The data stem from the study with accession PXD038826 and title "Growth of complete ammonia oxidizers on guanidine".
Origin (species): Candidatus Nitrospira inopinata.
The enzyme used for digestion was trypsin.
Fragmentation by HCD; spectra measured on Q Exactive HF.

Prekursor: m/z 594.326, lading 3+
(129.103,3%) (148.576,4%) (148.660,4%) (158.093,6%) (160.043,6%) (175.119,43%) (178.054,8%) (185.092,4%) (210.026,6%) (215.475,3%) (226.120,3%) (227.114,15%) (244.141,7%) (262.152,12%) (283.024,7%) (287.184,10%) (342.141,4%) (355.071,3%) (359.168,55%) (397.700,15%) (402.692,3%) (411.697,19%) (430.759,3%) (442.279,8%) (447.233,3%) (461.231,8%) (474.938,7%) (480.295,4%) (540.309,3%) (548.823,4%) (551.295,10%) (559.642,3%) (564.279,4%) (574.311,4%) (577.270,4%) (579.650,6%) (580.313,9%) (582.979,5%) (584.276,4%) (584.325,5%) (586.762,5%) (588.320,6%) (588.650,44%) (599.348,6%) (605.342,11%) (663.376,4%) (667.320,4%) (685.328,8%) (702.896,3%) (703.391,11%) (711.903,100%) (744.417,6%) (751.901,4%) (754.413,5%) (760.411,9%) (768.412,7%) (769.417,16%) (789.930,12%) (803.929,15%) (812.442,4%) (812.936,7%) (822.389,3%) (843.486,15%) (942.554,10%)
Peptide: SRDPQTHVVRYPVAR (prob. 99%)
Theoretical neutral mass: 1779.9492 Da; Share of listed intensity explained: 73%; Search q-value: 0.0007; Species: Candidatus Nitrospira; Measured neutral mass: 1779.956 Da; Order taken from the database: S1-R2, V9-R10, P12-V13
Fragment annotation: 711.903 is y12^2+; 359.168 is b3; 588.650 is prec-17^3+; 175.119 is y1; 411.697 is b7^2+; 769.417 is y13^2+; 843.486 is y7-17; 803.929 is b14^2+; 227.114 is b2-17; 605.342 is y5; 703.391 is y12-17^2+; 942.554 is y8-17; 760.411 is y13-18^2+; 461.231 is b8^2+; 685.328 is b6; 442.279 is y4; 474.938 is y12^3+; 244.141 is b2; 768.412 is b13^2+; 588.320 is prec-18^3+; 744.417 is y6-17; 599.348 is y10^2+; 158.093 is y1-17; 342.141 is b3-17; 548.823 is y9^2+; 584.276 is b5; 667.320 is b6-18; 480.295 is y8^2+; 663.376 is y11^2+; 402.692 is b7-18^2+; 822.389 is b7; 226.120 is int PQ; 430.759 is y7^2+; 702.896 is y12-18^2+; 540.309 is y9-17^2+